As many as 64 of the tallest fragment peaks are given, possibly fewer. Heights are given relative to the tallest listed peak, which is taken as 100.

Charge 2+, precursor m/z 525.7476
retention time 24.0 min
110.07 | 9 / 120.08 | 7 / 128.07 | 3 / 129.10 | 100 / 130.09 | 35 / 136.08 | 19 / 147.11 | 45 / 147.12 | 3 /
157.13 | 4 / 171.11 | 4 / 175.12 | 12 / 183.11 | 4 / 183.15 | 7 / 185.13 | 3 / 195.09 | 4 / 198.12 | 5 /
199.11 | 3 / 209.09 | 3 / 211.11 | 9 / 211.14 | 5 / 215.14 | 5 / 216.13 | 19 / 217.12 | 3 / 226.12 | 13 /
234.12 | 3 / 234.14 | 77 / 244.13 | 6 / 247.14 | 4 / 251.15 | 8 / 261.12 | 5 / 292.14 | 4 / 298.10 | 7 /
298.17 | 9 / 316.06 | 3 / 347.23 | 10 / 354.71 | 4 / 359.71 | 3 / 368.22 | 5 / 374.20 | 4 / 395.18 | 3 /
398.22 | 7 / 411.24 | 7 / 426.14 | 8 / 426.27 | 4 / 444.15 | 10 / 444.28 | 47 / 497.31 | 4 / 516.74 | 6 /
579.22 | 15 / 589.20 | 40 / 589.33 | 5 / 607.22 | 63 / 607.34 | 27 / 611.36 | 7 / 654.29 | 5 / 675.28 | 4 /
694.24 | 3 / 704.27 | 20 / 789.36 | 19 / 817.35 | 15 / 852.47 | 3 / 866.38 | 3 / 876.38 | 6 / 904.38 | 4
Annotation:
* 129.10 = y1-H2O
* 234.14 = y2
* 607.22 = b5
* 444.28 = y4
* 147.11 = y1
* 589.20 = b5-H2O
* 130.09 = y1-NH3
* 607.34 = y5
* 704.27 = b6
* 216.13 = y2-H2O
* 789.36 = a7
* 136.08 = immonium Y
* 579.22 = a5
* 817.35 = b7
* 444.15 = b4
* 347.23 = y3
* 298.17 = internal PLS
* 426.14 = b4-H2O
* 183.15 = internal PL-CO
* 876.38 = a8
* 516.74 = prec-H2O^2
* 244.13 = internal DK
* 261.12 = internal YP
* 589.33 = y5-H2O
* 368.22 = y6^2
* 211.14 = internal PL
* 374.20 = internal YPL
* 426.27 = y4-H2O
* 904.38 = b8
* 316.06 = b3
* 359.71 = y6-NH3^2
* 217.12 = y2-NH3
Assignment: C(pyrocam)GDKYPLSK
Probability correct: 70%
Other possibilities: other, 30%

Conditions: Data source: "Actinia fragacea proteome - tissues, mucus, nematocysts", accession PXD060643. The origin of the sample is Actinia fragacea. Proteolysis: trypsin. MS2 spectra: HCD, acquired on Q Exactive HF.